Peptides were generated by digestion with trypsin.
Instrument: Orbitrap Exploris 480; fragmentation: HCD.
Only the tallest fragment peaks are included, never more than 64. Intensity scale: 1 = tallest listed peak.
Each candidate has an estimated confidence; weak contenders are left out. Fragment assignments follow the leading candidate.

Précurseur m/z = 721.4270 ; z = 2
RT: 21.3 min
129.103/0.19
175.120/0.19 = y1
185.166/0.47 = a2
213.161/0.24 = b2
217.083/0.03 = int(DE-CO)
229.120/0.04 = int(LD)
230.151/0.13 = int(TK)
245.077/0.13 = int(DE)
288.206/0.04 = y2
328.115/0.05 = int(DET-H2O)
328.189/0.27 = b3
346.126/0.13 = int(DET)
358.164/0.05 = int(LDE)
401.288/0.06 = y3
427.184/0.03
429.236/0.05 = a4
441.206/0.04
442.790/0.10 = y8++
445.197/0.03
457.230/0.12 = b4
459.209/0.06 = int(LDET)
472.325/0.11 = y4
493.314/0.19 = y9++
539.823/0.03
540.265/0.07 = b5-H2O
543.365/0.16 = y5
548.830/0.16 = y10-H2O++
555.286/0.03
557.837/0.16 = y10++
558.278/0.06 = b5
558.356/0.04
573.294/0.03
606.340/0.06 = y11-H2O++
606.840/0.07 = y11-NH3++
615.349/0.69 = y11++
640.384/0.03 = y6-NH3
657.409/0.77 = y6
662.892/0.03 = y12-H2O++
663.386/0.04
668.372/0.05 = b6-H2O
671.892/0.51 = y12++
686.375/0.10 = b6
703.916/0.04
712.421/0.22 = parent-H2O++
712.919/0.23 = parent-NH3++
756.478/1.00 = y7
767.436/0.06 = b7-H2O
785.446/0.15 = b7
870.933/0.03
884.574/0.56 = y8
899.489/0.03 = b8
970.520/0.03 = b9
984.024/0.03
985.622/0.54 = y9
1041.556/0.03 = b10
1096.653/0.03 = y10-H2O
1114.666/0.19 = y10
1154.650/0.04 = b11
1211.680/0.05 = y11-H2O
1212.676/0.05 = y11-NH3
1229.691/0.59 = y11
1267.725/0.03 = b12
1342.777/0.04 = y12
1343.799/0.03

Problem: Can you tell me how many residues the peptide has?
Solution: 13 amino acid residues.

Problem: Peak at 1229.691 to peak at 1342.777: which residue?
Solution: Subtraction gives 113.086, which matches the residue mass of leucine or isoleucine (L/I) (113.084).

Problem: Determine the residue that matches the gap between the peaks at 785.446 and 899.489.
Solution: The peaks are 114.043 apart, matching asparagine (N) with residue mass 114.043.

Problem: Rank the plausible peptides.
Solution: VLDETKVNAALIR
Confidence: confident